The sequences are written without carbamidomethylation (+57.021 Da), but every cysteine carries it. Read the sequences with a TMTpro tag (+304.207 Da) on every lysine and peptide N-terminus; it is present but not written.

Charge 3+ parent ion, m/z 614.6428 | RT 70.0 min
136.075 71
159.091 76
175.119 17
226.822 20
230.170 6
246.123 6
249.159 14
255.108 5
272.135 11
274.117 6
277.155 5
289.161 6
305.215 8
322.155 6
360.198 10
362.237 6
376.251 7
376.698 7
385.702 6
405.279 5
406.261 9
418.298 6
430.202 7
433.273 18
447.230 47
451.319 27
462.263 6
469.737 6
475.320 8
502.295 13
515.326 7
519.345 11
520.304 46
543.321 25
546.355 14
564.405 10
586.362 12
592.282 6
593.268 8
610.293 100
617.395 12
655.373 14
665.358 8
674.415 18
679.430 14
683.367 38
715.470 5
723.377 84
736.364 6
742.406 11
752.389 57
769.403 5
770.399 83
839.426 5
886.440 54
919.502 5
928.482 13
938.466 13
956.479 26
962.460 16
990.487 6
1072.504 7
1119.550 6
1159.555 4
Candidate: GASYSWYLYSANR - almost certain
Share of listed intensity explained: 75%; Stretches of unproven order: none
Identified fragments:
610.293  y5
723.377  y6
770.399  b5
159.091  imm(W)
136.075  imm(Y)
752.389  b5-H2O
886.440  y7
447.230  y4
520.304  b3
683.367  b4
956.479  b6
433.273  b2
175.119  y1
655.373  a4
249.159  internal YL-CO
928.482  a6
502.295  b3-H2O
938.466  b6-H2O
272.135  y2-NH3
742.406  a5
360.198  y3
665.358  b4-H2O
593.268  y5-NH3
305.215  intact tag
430.202  y4-NH3
289.161  y2
274.117  internal SW
246.123  internal SW-CO
592.282  y5-H2O
362.237  b1
1119.550  b7
277.155  internal YL
405.279  a2
1159.555  y9
Likely interfering peptide: AVAAGMNPM[Oxidation]DLK (3+, m/z 614.67): y1 451.319, b2 475.320, b3 546.355, y2 564.405, b4 617.395, b5 674.415, y3 679.430, b7 919.502

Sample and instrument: Proteins were digested with trypsin. MS used: Orbitrap Fusion Lumos.